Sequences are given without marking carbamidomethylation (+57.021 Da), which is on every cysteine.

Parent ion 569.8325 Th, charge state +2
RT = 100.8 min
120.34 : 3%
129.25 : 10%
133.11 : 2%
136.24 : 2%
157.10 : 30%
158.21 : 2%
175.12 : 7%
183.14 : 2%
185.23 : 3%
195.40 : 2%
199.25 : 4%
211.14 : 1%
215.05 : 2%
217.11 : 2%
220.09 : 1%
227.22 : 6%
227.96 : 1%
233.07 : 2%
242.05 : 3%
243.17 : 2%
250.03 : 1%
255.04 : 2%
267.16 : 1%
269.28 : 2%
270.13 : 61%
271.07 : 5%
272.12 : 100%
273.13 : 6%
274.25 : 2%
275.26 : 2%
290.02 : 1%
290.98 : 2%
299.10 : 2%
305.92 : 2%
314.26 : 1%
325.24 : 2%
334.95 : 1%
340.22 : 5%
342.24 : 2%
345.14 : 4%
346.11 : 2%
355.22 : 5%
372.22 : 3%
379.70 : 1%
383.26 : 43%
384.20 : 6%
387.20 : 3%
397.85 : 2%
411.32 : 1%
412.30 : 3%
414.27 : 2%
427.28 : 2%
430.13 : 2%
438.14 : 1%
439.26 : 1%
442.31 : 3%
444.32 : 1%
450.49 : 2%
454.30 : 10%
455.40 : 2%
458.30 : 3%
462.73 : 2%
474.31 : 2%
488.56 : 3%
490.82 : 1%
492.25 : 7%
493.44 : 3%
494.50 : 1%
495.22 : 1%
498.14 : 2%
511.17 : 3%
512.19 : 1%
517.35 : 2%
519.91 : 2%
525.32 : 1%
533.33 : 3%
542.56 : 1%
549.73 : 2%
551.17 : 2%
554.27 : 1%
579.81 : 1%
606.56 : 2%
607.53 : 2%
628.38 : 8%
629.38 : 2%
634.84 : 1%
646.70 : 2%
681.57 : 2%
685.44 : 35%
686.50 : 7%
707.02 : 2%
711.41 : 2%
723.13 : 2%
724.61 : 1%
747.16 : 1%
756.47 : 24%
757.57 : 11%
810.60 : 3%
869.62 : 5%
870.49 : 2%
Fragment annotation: {"129.25": "a1", "157.10": "b1", "175.12": "y1", "270.13": "b2", "272.12": "y2", "355.22": "a3", "383.26": "b3", "384.20": "b3 M+1", "387.20": "y3", "454.30": "b4", "455.40": "b4 M+1", "458.30": "y4", "628.38": "y6", "629.38": "y6 M+1", "681.57": "b7", "685.44": "y7", "686.50": "y7 M+1", "756.47": "y8", "757.57": "y8 M+1"}
Call: [Carbamyl]-LLLAGGLADPR (0.90)
Modifications: carbamylation on the N-terminus
Molecular formula: C50H87N15O15
Monoisotopic mass: 1137.6506 Da
Backbone bonds with an ion: 9 of 10
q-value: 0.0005
From protein: Bifunctional purine biosynthesis protein PurH (purH, A0AAX3W8S3)
Precursor neutral mass: 1137.650 Da
Stretches of unproven order: G6-L7

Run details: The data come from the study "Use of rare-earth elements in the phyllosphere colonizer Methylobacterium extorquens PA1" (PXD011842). The specimen is from Methylorubrum extorquens PA1. Experimental condition: strain: PA1; material: bacterial cells. Protein digestion was performed with trypsin. Data were collected with HCD fragmentation on Orbitrap Fusion. Fragment masses are of low resolution, good to about 0.5 m/z.